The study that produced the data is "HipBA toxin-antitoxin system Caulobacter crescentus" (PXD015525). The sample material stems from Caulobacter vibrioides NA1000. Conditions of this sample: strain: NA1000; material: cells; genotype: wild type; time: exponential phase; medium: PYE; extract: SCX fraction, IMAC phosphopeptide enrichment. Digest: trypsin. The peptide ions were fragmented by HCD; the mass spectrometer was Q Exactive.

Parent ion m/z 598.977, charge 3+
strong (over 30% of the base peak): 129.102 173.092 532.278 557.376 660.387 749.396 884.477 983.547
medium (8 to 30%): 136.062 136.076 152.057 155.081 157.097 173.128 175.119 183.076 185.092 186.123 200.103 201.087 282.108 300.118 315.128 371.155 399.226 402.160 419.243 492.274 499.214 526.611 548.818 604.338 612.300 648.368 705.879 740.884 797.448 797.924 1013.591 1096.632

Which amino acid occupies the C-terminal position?
R, that is, arginine.

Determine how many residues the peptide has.
The peptide has 16 residues.

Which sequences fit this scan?
EAPSDAQIVSHQLMLR
Confidence: secure
Next best: none

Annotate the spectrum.
int PS-CO at 157.097, a2 at 173.092, y1 at 175.119, b2-H2O at 183.076, int PS at 185.092, int AQ at 200.103, b2 at 201.087, int PSD-H2O at 282.108, int PSD at 300.118, int DAQ at 315.128, int APSD at 371.155, y6^2 at 399.226, int SDAQ at 402.160, y3 at 419.243, y8^2 at 492.274, int PSDAQ at 499.214, y9^2 at 548.818, y10-NH3^2 at 604.338, int PSDAQI at 612.300, y11^2 at 648.368, y5 at 660.387, y12^2 at 705.879, y13-NH3^2 at 740.884, y13^2 at 749.396, y6 at 797.448, y14^2 at 797.924, y7 at 884.477, y8 at 983.547, y9 at 1096.632

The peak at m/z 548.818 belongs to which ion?
m/z 548.818 = y9^2; the last 9 residues (IVSHQLMLR), charge 2+.

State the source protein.
Proline--tRNA ligase (proS, B8GWT1), residues 13 to 28.